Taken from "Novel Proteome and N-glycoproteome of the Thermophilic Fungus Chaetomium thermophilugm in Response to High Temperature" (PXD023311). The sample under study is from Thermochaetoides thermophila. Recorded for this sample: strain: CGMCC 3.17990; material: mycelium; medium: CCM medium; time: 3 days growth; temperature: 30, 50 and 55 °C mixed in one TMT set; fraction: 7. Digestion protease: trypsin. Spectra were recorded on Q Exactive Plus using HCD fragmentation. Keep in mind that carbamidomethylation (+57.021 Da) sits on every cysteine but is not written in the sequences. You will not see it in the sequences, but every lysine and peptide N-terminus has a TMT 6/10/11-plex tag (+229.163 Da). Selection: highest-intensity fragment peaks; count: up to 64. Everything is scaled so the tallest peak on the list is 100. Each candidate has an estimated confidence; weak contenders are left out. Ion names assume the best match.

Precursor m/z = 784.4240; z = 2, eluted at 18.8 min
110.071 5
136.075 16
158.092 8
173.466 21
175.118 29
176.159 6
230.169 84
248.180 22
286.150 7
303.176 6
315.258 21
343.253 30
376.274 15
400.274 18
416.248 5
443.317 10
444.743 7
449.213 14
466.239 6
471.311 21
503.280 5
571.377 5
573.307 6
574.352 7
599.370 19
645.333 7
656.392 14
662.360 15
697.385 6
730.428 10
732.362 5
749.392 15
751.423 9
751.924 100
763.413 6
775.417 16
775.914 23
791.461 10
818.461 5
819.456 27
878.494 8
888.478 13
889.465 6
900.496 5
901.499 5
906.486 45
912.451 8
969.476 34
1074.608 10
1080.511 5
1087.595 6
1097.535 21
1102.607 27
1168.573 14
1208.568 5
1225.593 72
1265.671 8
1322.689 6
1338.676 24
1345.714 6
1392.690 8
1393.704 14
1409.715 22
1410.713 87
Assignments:
ion	m/z
Imm-Y	136.075
y1-NH3	158.092
y1	175.118
tag ion	230.169
y3-NH3	286.150
y3	303.176
a1	315.258
b1	343.253
b2	400.274
a3	443.317
y4-NH3	449.213
y4	466.239
b3	471.311
a4	571.377
b4	599.370
y6-NH3	645.333
b5	656.392
y6	662.360
y7-NH3	732.362
y7	749.392
parent-H2O++	775.417
parent-NH3++	775.914
a6	791.461
b6	819.456
a7	878.494
b7-H2O	888.478
b7-NH3	889.465
b7	906.486
y8	912.451
y9	969.476
a9	1074.608
y10-NH3	1080.511
y10	1097.535
b9	1102.607
y11	1168.573
y12-NH3	1208.568
y12	1225.593
b10	1265.671
b11	1322.689
Best match: LGAQGYSPVYGAR
Assignment confidence: secure, 99%
Modified residues: only the fixed ones
Formula: C68[13C]4H111N18[15N]O20
Monoisotopic mass: 1566.8357 Da
Explained intensity: 63%
Bond coverage: 11 of 12
Order taken from the database: P8-V9